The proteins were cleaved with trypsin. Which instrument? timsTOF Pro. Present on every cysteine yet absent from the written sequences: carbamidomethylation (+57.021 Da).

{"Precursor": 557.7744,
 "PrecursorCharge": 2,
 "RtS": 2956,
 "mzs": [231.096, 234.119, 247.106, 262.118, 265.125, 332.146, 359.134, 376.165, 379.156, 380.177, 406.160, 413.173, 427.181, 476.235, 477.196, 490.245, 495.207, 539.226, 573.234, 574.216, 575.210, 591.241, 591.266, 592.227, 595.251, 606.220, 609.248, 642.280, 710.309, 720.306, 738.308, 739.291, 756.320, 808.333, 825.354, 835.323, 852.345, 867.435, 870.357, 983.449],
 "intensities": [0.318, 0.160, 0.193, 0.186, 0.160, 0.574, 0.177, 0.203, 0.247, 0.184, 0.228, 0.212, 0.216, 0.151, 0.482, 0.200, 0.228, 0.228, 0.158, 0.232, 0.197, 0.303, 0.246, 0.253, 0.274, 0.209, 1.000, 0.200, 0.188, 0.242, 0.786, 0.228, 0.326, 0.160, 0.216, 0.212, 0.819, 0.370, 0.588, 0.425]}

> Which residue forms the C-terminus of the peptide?
Leucine or isoleucine [L/I].

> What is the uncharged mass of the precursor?
M = (m/z − 1.00728) × 2 = 1113.534 Da.

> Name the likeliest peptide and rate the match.
TETYNFNLL
ID confidence: 99%

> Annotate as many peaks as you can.
| m/z | ion |
|---|---|
| 231.096 | b2 |
| 262.118 | internal NF |
| 332.146 | b3 |
| 477.196 | b4-H2O |
| 495.207 | b4 |
| 539.226 | internal YNFN |
| 591.241 | b5-H2O |
| 592.227 | b5-NH3 |
| 609.248 | b5 |
| 738.308 | b6-H2O |
| 739.291 | b6-NH3 |
| 756.320 | b6 |
| 852.345 | b7-H2O |
| 867.435 | y7-NH3 |
| 870.357 | b7 |
| 983.449 | b8 |

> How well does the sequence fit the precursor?
Referenced to the computed m/z of 557.7744, the error is 0.0 ppm.